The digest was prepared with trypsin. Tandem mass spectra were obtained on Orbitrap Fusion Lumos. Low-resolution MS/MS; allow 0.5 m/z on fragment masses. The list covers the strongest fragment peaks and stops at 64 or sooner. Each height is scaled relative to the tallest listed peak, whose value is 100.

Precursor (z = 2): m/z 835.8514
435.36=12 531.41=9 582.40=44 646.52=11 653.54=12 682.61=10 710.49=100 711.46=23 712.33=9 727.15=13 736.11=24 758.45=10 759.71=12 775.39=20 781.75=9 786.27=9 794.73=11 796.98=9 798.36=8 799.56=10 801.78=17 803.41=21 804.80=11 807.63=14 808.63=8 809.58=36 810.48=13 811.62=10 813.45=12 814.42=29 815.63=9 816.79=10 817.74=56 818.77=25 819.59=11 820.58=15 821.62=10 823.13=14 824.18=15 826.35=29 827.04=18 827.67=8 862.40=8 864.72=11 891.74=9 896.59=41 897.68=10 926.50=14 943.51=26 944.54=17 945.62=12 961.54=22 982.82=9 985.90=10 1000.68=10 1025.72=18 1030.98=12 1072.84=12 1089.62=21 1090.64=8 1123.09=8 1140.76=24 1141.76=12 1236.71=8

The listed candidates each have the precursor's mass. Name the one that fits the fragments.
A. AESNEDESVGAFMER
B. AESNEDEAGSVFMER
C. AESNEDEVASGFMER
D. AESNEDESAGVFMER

A
Series b and y, matched ions: 16 for A, 11 for B, 13 for C and 13 for D.

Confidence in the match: near certain
Peak assignments: y3 = 435.36 | b5 = 531.41 | y4 = 582.40 | b6 = 646.52 | y5 = 653.54 | y6 = 710.49 | y6 M+1 = 711.46 | y13^2 = 736.11 | b7-NH3 = 758.45 | b7 = 775.39 | y7 = 809.58 | y7 M+1 = 810.48 | precursor-H2O^2 = 827.04 | b8 = 862.40 | y8 = 896.59 | y8 M+1 = 897.68 | b9-H2O = 943.51 | b9 = 961.54 | y9 = 1025.72 | b11 = 1089.62 | b11 M+1 = 1090.64 | y10 = 1140.76 | y10 M+1 = 1141.76 | b12 = 1236.71